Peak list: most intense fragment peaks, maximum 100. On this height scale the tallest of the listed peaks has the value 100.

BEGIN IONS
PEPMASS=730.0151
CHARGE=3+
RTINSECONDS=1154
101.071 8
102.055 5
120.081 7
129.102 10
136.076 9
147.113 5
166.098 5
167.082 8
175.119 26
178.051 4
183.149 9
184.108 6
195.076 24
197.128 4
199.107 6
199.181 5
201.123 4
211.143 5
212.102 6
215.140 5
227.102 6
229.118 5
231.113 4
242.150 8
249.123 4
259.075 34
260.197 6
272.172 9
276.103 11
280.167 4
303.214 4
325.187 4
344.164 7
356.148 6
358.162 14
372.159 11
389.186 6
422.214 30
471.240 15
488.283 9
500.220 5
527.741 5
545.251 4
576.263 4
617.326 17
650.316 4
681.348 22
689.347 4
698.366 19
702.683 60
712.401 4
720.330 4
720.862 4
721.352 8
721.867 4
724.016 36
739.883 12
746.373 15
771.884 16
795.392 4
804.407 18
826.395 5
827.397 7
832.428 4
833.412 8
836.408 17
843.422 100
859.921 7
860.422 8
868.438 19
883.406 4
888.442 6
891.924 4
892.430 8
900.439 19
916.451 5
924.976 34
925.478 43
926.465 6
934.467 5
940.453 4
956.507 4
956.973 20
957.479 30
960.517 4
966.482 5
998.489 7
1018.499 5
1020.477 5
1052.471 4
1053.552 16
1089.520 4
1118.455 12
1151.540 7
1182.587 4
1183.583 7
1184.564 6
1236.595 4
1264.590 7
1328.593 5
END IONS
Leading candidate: QM[+15.9949]LQEM[+15.9949]GREPLPEELAER
Confidence: confident
PTMs: oxidation on M2 and oxidation on M6
From protein: RNA polymerase sigma factor RpoD (rpoD, Q9KUK1)
Position in protein: 481-498
Protein's organism: Vibrio cholerae
Residues the ladder does not order: Q1-M2, G7-E9, L15-E17
What each peak is: 101.071 is a1, 102.055 is Imm-E, 175.119 is y1, 183.149 is internal PL-CO, 199.107 is internal EP-CO, 211.143 is internal PL, 212.102 is b2-CH4SO, 227.102 is internal EP, 242.150 is internal LQ, 259.075 is b2-NH3, 276.103 is b2, 325.187 is b3-CH4SO, 356.148 is internal PEE, 372.159 is b3-NH3, 389.186 is b3, 422.214 is y7++, 488.283 is y4, 500.220 is b4-NH3, 617.326 is y5, 698.366 is y12++, 724.016 is prec-H2O+++, 739.883 is y13-CH4SO++, 746.373 is y6, 771.884 is y13++, 804.407 is y14-CH4SO++, 826.395 is y7-NH3, 827.397 is y14-H2O++, 836.408 is y14++, 843.422 is y7, 868.438 is y15-CH4SO++, 891.924 is y15-NH3++, 892.430 is y15-NH3++ M+1, 900.439 is y15++, 924.976 is y16-CH4SO++, 925.478 is y16-CH4SO++ M+1, 956.507 is y8, 956.973 is y16++, 957.479 is y16++ M+1, 1053.552 is y9, 1118.455 is b9-NH3, 1328.593 is b11-NH3

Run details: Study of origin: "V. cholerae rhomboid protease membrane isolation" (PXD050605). Organism: Vibrio cholerae O1 biovar El Tor str. N16961. Membrane fractions of Vibrio cholerae wild type, a glpG deletion mutant and an rssP insertion mutant were compared by label-free proteomics. The aim was to find proteins that need the rhomboid proteases GlpG or RssP for membrane localization. The proteins underwent trypsin digestion. Spectra were acquired on Orbitrap Fusion Lumos.